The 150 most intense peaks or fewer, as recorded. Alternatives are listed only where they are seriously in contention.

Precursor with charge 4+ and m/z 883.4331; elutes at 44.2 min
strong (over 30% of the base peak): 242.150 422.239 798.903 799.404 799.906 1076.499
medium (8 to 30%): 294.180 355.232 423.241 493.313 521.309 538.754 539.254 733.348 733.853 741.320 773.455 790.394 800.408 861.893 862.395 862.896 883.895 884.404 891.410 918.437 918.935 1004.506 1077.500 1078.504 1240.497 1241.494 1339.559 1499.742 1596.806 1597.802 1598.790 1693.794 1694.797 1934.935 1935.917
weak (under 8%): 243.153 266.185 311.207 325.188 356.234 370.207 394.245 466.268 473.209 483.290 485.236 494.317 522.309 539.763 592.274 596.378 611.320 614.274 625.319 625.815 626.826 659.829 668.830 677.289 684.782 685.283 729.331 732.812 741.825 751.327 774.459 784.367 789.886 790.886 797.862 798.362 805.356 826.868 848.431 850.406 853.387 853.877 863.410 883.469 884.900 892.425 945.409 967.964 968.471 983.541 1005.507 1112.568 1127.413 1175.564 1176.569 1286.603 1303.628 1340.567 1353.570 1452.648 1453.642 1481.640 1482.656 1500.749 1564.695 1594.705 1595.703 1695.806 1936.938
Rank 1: LQLQLGETEDHEEEAIVPPVQVPEVHEHSEL, highly likely
Chemical formula: C154H240N40O55
Precursor error: -5.1 ppm
Intensity explained: 68%
Bond coverage: 15 of 30
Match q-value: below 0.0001
Observed mass: 3529.703 Da
Ion assignments: 242.150 -> b2 | 243.153 -> b2 M+1 | 294.180 -> internal VPP | 325.188 -> internal PVQ | 355.232 -> b3 | 356.234 -> b3 M+1 | 370.207 -> internal QLQ | 422.239 -> internal PPVQ | 423.241 -> internal PPVQ M+1 | 466.268 -> b4-17 | 483.290 -> b4 | 485.236 -> y4 | 521.309 -> internal PPVQV | 522.309 -> internal PPVQV M+1 | 538.754 -> y9^2+ | 539.254 -> y9^2+ M+1 | 592.274 -> internal PEVHE | 596.378 -> b5 | 614.274 -> y5 | 729.331 -> internal PEVHEH | 751.327 -> y6 | 789.886 -> y14-18^2+ | 790.394 -> y14-17^2+ | 798.903 -> y14^2+ | 799.404 -> y14^2+ M+1 | 799.906 -> y14^2+ M+2 | 800.408 -> y14^2+ M+3 | 848.431 -> y15^2+ | 850.406 -> y7 | 853.387 -> b15-17^2+ | 861.893 -> b15^2+ | 862.395 -> b15^2+ M+1 | 862.896 -> b15^2+ M+2 | 918.437 -> b16^2+ | 918.935 -> b16^2+ M+1 | 967.964 -> b17^2+ | 968.471 -> b17^2+ M+1 | 1076.499 -> y9 | 1077.500 -> y9 M+1 | 1078.504 -> y9 M+2 | 1175.564 -> y10 | 1176.569 -> y10 M+1 | 1286.603 -> y11-17 | 1303.628 -> y11 | 1499.742 -> y13 | 1500.749 -> y13 M+1 | 1596.806 -> y14 | 1597.802 -> y14 M+1 | 1934.935 -> b17

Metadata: The sample was obtained from Nezara viridula. Conditions of this sample: material: salivary glands; sex and stage: mature female; extract: soluble protein extract, trypsin digest. Proteins were cut into peptides with trypsin. The mass spectrometer used for acquisition was Q Exactive Plus.